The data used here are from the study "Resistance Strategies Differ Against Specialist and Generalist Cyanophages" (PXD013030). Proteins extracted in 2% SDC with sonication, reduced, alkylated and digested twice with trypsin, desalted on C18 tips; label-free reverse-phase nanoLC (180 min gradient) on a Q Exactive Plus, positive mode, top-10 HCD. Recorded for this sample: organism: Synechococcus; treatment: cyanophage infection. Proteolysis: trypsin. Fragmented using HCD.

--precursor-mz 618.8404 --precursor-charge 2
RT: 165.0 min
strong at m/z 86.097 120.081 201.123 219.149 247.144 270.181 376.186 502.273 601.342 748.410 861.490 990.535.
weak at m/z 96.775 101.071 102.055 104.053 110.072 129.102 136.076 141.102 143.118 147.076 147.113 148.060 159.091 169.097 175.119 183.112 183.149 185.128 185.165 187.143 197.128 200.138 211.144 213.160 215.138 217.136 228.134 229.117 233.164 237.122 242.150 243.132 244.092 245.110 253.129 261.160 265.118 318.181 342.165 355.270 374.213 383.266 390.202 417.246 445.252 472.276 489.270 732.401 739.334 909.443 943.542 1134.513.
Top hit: FVELFVGAGAAR, probability 99%
Modifications: none
Chemical formula: C58H89N15O15
Calculated monoisotopic mass: 1235.6663 Da
Share of listed intensity explained: 66%
Interpreted peaks:
immonium L/I	86.097
immonium E	102.055
immonium F	120.081
y1	175.119
int(VE-CO)	201.123
int(EL-CO)	215.138
a2	219.149
int(VGA)	228.134
int(VE)	229.117
int(LF-CO)	233.164
int(EL)	243.132
b2	247.144
int(LF)	261.160
y4	374.213
b3	376.186
int(ELF)	390.202
int(LFVG)	417.246
y5	445.252
b4	489.270
y6	502.273
y7	601.342
y8	748.410
y9	861.490
y10	990.535